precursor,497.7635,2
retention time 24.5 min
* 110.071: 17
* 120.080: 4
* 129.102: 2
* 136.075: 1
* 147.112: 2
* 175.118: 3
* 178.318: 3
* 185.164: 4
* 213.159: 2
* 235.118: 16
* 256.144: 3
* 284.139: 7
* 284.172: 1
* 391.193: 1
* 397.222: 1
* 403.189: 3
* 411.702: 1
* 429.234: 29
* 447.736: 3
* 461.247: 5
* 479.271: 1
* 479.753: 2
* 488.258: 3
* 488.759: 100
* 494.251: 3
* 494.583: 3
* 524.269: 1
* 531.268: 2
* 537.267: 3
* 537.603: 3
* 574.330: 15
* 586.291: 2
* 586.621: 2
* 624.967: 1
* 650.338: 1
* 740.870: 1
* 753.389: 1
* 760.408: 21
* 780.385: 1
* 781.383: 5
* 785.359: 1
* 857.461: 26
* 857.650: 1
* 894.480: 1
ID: HPWIAQSR
How sure: firm, 99%
Mods: none
Chemical formula: C45H67N15O11
Calculated monoisotopic mass: 993.5144 Da
Mass error: -2.0 ppm
Backbone bonds with an ion: 5 of 7
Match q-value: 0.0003
Order not shown by the fragments: A5-S7
Fragment annotation: 175.12: y1 | 461.25: y4 | 574.33: y5 | 760.41: y6 | 857.46: y7 | 429.23: y7(2+) | 235.12: b2 | 403.19: b3-18 | 488.76: parent-18(2+) | 256.14: internal PW-28 | 284.14: internal PW | 397.22: internal PWI | 110.07: immonium H

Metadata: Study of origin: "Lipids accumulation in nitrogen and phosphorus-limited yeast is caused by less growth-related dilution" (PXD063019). The study's record names Yarrowia lipolytica and Rhodotorula toruloides. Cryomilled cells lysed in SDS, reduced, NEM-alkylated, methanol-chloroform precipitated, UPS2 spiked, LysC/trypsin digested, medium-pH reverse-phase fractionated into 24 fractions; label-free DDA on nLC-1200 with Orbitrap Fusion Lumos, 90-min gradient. Experimental condition: strain: IFO0880; material: cells; method: label-free data-dependent acquisition, Orbitrap Fusion Lumos. Digestion of the proteins employed trypsin. Peptide fragmentation: HCD.